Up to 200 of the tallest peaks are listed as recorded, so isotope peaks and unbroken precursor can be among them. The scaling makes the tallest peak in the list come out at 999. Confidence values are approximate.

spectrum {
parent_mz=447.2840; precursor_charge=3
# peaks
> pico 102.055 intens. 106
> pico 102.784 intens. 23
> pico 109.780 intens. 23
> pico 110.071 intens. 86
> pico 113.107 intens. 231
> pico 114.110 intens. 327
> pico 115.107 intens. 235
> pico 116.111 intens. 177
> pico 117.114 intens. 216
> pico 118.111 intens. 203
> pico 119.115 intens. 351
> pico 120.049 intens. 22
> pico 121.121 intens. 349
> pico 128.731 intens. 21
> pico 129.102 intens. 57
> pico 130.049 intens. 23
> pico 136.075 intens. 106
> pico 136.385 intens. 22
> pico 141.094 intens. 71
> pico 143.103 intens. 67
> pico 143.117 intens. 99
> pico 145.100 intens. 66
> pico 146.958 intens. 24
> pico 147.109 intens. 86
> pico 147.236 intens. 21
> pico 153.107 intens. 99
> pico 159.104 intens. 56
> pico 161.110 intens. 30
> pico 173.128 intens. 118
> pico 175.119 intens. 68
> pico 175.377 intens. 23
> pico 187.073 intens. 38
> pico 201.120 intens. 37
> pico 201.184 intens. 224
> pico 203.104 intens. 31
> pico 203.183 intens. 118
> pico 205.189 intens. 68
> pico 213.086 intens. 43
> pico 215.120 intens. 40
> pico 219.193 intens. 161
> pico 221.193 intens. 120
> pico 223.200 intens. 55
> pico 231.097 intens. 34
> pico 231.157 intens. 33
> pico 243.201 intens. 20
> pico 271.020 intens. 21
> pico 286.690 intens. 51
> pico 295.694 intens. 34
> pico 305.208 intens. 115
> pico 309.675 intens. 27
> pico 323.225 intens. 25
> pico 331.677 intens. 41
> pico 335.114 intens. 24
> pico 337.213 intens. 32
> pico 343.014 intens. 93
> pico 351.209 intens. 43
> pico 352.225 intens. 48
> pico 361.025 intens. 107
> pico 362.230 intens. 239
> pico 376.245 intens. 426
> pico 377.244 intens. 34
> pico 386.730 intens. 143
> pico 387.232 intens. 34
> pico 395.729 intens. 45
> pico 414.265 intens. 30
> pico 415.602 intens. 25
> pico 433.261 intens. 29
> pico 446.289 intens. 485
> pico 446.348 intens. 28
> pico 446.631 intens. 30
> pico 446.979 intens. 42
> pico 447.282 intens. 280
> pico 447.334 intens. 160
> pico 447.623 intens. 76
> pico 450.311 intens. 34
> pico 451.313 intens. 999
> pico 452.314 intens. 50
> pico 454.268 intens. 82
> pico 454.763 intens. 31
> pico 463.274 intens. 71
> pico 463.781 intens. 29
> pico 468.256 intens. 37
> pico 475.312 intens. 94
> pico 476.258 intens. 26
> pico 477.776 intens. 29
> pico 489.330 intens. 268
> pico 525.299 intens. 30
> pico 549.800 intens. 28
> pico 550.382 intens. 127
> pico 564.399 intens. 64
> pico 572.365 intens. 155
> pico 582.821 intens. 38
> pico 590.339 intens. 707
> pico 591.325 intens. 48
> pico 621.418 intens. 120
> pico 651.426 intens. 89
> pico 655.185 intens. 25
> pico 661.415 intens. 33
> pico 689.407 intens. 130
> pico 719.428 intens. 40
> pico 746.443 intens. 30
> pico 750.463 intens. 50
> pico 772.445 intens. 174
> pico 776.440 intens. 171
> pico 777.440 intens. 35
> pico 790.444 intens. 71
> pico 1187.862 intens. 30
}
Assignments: 451.313 (y1), 564.399 (y2), 621.418 (y3), 750.463 (y4), 376.245 (b1), 489.330 (b2), 719.428 (b4), 776.440 (b5), 572.365 (b3-H2O), 447.282 (p^3), 102.055 (imm(E)), 305.208 (cleaved tag), 113.107 (tag reporter), 114.110 (tag reporter), 115.107 (tag reporter), 116.111 (tag reporter), 117.114 (tag reporter), 118.111 (tag reporter), 119.115 (tag reporter), 121.121 (tag reporter), 452.314 (y1 isotope), 777.440 (b5 isotope)
Likeliest peptide: [iTRAQ8plex]-ALTEGIK[iTRAQ8plex]
Probability correct: 0.99
Alternatives: none
PTMs: an iTRAQ 8-plex tag on the N-terminus and an iTRAQ 8-plex tag on K7
Calculated mass: 1338.8332 Da
Mass error: -2.3 ppm
Matched intensity: 45%
Bonds covered: 6 of 6
From protein: Mg-protoporphyrin IX chelatase (chlI, A0A6B9XTZ5)
Observed mass: 1338.830 Da
Order taken from the database: none

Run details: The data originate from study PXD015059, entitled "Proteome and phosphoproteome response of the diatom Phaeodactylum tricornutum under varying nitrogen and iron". The biological source of the sample is Phaeodactylum tricornutum. Sample details: material: cells. The protein sample was treated with trypsin for digestion. Instrument for these spectra: LTQ Orbitrap Velos.